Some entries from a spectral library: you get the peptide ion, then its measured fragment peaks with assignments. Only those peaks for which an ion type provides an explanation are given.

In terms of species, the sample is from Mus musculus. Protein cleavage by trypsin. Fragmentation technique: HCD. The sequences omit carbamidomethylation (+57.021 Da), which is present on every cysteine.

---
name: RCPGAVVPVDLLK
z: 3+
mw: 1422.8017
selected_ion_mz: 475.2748
Mz: [129.10, 130.09, 147.11, 169.13, 197.13, 236.11, 260.20, 312.16, 317.14, 342.72, 373.28, 425.24, 471.21, 488.31, 514.26, 538.32, 542.25, 587.38, 613.32, 641.32, 684.43, 712.39, 740.39]
rel_int: [418, 303, 362, 254, 171, 74, 142, 822, 81, 226, 138, 507, 195, 180, 309, 117, 931, 114, 982, 1000, 692, 176, 85]
label: ["y1-18", "y1-17", "y1", "internal VP-28", "internal VP", "b4(2+)", "y2", "b6-18(2+)", "b2", "y6(2+)", "y3", "internal PVDL", "b4", "y4", "a5", "internal PVDLL", "b5", "y5", "a6", "b6", "y6", "a7", "b7"]
Confidence: 0.99

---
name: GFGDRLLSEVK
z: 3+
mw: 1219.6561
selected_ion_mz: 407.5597
Mz: [102.06, 120.08, 129.10, 130.09, 147.11, 177.10, 205.10, 217.08, 228.17, 246.18, 329.16, 422.77, 442.24, 462.26, 508.79]
rel_int: [40, 1000, 195, 192, 251, 570, 40, 34, 20, 166, 30, 23, 18, 20, 157]
label: ["imm(E)", "imm(F)", "y1-18", "y1-17", "y1", "a2", "b2", "internal SE", "y2-18", "y2", "internal GDR", "y7(2+)", "internal GDRL", "y4", "y9(2+)"]
Confidence: 0.99